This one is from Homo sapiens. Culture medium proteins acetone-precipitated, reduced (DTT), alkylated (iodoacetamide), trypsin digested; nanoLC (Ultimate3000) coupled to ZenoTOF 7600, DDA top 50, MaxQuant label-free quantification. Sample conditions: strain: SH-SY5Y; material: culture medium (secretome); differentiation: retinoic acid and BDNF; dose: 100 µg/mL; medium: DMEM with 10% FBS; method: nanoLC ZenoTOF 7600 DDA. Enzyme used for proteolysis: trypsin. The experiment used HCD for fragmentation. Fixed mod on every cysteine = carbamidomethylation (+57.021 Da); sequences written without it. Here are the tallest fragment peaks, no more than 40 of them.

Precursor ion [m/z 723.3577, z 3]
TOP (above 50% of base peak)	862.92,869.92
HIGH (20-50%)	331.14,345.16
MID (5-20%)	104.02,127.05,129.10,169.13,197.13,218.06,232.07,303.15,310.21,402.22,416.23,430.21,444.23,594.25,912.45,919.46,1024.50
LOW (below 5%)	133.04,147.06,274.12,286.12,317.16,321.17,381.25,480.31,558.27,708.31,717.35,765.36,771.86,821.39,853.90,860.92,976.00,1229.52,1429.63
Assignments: 869.92 y15 2+, 331.14 b3, 218.06 b2, 430.21 b4, 919.46 y16 2+, 303.15 a3, 402.22 a4, 129.10 y1-H2O, 310.21 int. LVP, 594.25 y5, 133.04 a1, 717.35 parent-H2O 3+, 976.00 y17 2+, 860.92 y15-H2O 2+, 771.86 y13 2+, 381.25 int. PVLA, 1429.63 y12, 821.39 y14 2+
Best candidate: CGLVPVLAENYKTEGE(+14.02)SCK
Certainty: very low, 30%
Precursor neutral mass: 2167.051 Da